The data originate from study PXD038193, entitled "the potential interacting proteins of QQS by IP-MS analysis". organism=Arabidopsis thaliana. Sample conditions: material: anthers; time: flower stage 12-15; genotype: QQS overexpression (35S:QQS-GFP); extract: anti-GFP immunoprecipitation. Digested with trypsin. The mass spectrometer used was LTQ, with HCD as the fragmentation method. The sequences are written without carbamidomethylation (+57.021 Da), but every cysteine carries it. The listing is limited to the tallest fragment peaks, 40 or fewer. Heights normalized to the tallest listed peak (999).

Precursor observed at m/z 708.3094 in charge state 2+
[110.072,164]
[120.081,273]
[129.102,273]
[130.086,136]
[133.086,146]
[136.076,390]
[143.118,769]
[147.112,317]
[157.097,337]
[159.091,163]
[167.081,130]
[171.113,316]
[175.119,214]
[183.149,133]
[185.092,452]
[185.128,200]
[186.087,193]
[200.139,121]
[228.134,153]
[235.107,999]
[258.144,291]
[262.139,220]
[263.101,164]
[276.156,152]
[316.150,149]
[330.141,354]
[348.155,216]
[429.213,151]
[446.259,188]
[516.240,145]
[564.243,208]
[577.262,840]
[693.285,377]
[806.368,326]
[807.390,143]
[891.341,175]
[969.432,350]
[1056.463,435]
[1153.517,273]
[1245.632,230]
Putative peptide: DFPSYIECQEK
Assignment confidence: secure, 99%
Other contenders: nothing close
Modifications: only the fixed ones; Explained intensity: 65%; Backbone bonds with an ion: 8 of 10; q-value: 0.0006; Residues whose order the peaks leave open: D1-F2, C8-Q9
Peak identities: 235.107 a2, 577.262 y9^2+, 185.092 int PS, 1056.463 y8, 136.076 immonium Y, 693.285 y5, 330.141 int PSY-H2O, 969.432 y7, 157.097 int PS-CO, 806.368 y6, 147.112 y1, 258.144 y2-H2O, 1153.517 y9, 120.081 immonium F, 129.102 y1-H2O, 348.155 int PSY, 564.243 y4, 263.101 b2, 276.156 y2, 130.086 y1-NH3, 167.081 int PS-H2O